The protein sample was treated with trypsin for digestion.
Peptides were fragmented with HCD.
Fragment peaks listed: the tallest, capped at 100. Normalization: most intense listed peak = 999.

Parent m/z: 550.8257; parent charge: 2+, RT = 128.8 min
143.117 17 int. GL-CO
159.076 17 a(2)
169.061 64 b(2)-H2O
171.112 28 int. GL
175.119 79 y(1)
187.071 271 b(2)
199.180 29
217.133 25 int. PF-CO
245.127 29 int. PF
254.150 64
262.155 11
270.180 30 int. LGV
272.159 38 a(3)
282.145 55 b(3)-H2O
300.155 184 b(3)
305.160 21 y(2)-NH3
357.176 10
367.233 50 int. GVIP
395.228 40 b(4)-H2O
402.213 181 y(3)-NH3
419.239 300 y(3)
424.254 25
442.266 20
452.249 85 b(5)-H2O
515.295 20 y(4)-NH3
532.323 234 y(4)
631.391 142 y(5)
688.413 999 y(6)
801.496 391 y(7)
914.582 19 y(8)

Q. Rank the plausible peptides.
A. EGLLGVIPFR
Reliability: confident

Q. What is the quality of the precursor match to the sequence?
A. The calculated m/z equals 550.8268; accordingly, the error equals -1.9 ppm.

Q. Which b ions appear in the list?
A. b2 and b3.

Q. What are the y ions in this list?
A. y1, y3, y4, y5, y6, y7 and y8.